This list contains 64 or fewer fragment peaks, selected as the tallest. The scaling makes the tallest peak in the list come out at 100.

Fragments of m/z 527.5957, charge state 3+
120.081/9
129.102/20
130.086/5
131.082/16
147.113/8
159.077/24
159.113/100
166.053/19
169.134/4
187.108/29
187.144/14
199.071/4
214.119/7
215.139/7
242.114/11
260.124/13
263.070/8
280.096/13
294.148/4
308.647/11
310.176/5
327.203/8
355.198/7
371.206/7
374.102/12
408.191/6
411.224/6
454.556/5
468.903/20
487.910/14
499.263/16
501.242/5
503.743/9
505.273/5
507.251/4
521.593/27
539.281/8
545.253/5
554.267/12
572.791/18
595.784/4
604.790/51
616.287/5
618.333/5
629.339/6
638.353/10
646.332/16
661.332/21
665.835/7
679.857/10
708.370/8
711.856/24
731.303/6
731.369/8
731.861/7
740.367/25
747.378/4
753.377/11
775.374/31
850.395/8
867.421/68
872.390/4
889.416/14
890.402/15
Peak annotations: 120.081 immonium F | 129.102 y1-H2O | 130.086 y1-NH3 | 131.082 a2 | 147.113 y1 | 159.077 b2 | 242.114 b3-H2O | 260.124 b3 | 294.148 y2 | 308.647 y5++ | 355.198 b4-H2O | 408.191 y3 | 503.743 y8++ | 521.593 p-H2O+++ | 545.253 y4 | 554.267 y9++ | 572.791 y10-CH4SO++ | 595.784 y10-H2O++ | 604.790 y10++ | 616.287 y5 | 661.332 y11++ | 679.857 y12-CH4SO++ | 708.370 y13-CH4SO++ | 711.856 y12++ | 731.861 y13-NH3++ | 740.367 y13++
Ranking:
#1 TGTITTFKDAHNM(ox)K, secure, 99%
Modifications: oxidation on M13; Molecular formula: C67H109N19O23S; Cleavages seen: 11 of 13; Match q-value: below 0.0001; Protein match: Eukaryotic translation elongation factor 2 (eEF2, P13060); Measured neutral mass: 1579.765 Da; Stretches of unproven order: F7-D9

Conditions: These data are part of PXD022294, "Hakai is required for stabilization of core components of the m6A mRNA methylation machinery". The sample was obtained from Drosophila melanogaster. Enzyme: trypsin. The peptide ions were fragmented by HCD; the mass spectrometer was Q Exactive Plus.